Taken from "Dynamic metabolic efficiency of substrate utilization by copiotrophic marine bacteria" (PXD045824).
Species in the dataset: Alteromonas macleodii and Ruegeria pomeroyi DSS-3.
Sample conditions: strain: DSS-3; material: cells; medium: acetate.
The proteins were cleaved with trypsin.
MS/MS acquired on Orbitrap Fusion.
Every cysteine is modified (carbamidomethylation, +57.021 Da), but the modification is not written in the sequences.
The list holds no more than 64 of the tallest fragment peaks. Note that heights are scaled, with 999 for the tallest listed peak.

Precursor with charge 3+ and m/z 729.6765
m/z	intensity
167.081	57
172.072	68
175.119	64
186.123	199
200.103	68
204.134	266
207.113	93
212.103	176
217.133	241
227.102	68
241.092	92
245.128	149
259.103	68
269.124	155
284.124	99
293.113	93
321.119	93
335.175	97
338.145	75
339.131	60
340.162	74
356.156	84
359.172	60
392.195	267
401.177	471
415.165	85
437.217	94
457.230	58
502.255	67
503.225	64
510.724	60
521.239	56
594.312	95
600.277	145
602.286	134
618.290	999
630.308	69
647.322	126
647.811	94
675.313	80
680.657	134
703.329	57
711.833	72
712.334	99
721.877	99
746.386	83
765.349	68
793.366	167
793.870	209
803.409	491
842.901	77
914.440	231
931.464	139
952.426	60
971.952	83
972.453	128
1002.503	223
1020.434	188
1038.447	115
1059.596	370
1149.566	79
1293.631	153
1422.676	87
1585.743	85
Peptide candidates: {"FPNGSVYEGSFAQGKPEGMGK": "99%"}
Theoretical neutral mass: 2186.0103 Da; Precursor error: -1.2 ppm; Taxon: Ruegeria pomeroyi; Order taken from the database: G4-S5, G9-S10, G20-K21
Annotated peaks: {"y2": 204.13, "y3": 335.18, "y4": 392.20, "y5": 521.24, "y6": 618.29, "y7": 746.39, "y8": 803.41, "y9": 931.46, "y10": 1002.50, "y11": 1149.57, "y13": 1293.63, "y13(2+)": 647.32, "y14": 1422.68, "y14(2+)": 711.83, "y15": 1585.74, "y15(2+)": 793.37, "y16(2+)": 842.90, "y19(2+)": 971.95, "y20(3+)": 680.66, "b2": 245.13, "b3": 359.17, "b5": 503.23, "b6": 602.29, "b7": 765.35, "b10": 1038.45, "y2-18": 186.12, "y6-18": 600.28, "y9-17": 914.44, "y9-18(2+)": 457.23, "y14-17(2+)": 703.33, "b10-18": 1020.43, "a2": 217.13, "internal-NG": 172.07, "internal-AQ": 200.10, "internal-PN": 212.10, "internal-PE": 227.10, "internal-NGS-18": 241.09, "internal-NGS": 259.10, "internal-PNG": 269.12, "internal-PEG": 284.12, "internal-YE": 293.11, "internal-PNGS": 356.16, "internal-PEGM": 415.17, "y14(2+)+i": 712.33, "y15(2+)+i": 793.87, "y19(2+)+i": 972.45}